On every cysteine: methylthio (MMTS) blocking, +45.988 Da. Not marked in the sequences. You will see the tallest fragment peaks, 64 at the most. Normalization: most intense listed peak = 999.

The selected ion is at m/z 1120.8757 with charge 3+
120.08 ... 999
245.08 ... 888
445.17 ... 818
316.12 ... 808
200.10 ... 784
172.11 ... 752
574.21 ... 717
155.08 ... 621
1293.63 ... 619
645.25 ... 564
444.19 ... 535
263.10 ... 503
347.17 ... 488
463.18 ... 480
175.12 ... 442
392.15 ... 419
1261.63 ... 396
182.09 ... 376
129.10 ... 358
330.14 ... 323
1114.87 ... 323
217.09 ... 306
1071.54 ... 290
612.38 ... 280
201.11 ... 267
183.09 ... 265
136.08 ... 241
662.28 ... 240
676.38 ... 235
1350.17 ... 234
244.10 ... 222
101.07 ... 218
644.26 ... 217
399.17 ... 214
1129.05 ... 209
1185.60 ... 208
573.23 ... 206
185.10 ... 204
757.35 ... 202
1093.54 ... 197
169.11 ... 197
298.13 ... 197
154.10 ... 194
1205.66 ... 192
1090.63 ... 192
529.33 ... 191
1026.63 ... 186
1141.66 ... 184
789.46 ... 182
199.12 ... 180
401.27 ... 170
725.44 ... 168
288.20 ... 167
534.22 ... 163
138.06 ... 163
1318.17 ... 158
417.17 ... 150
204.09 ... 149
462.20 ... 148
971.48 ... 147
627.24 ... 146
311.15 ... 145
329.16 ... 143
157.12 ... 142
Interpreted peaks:
| m/z | ion |
|---|---|
| 175.12 | y1 |
| 288.20 | y2 |
| 676.38 | y5 |
| 789.46 | y6 |
| 1090.63 | y9 |
| 1205.66 | y10 |
| 971.48 | y16^2+ |
| 1071.54 | y18^2+ |
| 1129.05 | y19^2+ |
| 1185.60 | y20^2+ |
| 1293.63 | y22^2+ |
| 1350.17 | y23^2+ |
| 200.10 | b2 |
| 347.17 | b3 |
| 462.20 | b4 |
| 662.28 | b6 |
| 612.38 | y5-CH4SO |
| 1026.63 | y9-CH4SO |
| 1141.66 | y10-CH4SO |
| 1261.63 | y22-CH4SO^2+ |
| 1318.17 | y23-CH4SO^2+ |
| 182.09 | b2-H2O |
| 329.16 | b3-H2O |
| 330.14 | b3-NH3 |
| 444.19 | b4-H2O |
| 445.17 | b4-NH3 |
| 573.23 | b5-H2O |
| 574.21 | b5-NH3 |
| 644.26 | b6-H2O |
| 645.25 | b6-NH3 |
| 757.35 | b7-H2O |
| 101.07 | a1 |
| 172.11 | a2 |
| 1114.87 | prec-H2O^3+ |
| 263.10 | int FD |
| 392.15 | int FDE |
| 463.18 | int AFDE |
| 120.08 | imm(F) |
| 136.08 | imm(Y) |
Peptide call: QAFDEAISELDSLNEDSYKDSTLIM(+15.99)QLLR
Reliability: 0.99
Share of listed intensity explained: 68% | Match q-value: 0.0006 | Precursor neutral mass: 3359.605 Da | Order taken from the database: Q1-A2, E5-A6, S8-E9, S12-L13, N14-K19, S21-L23, M25-L27

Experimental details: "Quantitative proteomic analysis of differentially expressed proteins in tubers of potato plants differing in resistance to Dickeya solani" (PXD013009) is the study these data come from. The sample derives from Solanum tuberosum. Sample conditions: material: tuber tissue. The protein sample was treated with trypsin for digestion. The mass spectrometer was Q Exactive.